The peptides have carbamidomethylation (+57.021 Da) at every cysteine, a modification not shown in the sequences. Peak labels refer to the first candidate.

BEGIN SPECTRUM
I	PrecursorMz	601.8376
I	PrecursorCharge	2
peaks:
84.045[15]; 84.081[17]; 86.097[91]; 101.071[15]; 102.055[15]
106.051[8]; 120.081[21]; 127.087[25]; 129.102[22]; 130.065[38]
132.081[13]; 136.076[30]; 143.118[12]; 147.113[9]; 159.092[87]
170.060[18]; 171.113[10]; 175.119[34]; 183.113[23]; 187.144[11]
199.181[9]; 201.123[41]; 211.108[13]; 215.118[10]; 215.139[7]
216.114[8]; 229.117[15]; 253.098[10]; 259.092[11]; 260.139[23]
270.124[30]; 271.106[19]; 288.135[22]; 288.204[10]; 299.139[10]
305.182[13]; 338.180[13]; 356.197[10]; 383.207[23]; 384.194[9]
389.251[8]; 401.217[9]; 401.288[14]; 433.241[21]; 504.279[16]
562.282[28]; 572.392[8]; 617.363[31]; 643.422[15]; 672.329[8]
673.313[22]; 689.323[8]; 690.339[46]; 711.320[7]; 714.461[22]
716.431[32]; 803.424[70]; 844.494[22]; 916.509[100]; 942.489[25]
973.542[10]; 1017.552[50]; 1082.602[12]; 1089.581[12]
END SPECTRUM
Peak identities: 175.119 -> y1 +R | 288.204 -> y2 +I | 389.251 -> y3 +T | 504.279 -> y4 +D | 617.363 -> y5 +L | 716.431 -> y6 +V | 844.494 -> y7 +Q | 1089.581 -> y10 +GST | 171.113 -> b2 +LG | 143.118 -> a2 | 84.045 -> immonium Q-NH3 | 86.097 -> immonium L/I | 101.071 -> immonium Q
Peptide: LGSTQVLDTIR, 99%
Modifications: none; Formula: C51H91N15O18; Theoretical neutral mass: 1201.6667 Da; Error: -5.0 ppm; Explained intensity: 22%; Cleavages seen: 9 of 10; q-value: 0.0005; Protein: NAD kinase (nadK, Q9HZC0); Position in protein: 13-23; Organism: Pseudomonas aeruginosa; Stretches of unproven order: S3-T4

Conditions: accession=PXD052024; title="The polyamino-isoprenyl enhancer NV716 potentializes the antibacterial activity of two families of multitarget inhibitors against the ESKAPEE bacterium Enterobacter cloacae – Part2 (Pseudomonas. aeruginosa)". Sample source (organism): Pseudomonas aeruginosa BWHPSA046. The sample: strain: PAO1; material: total cell lysate; extract: streptavidin enrichment of desthiobiotin-clicked proteins. Enzymatic digestion was performed using trypsin. Spectra were acquired on Q Exactive Plus. Note that fragments of known charge are reported as if singly charged.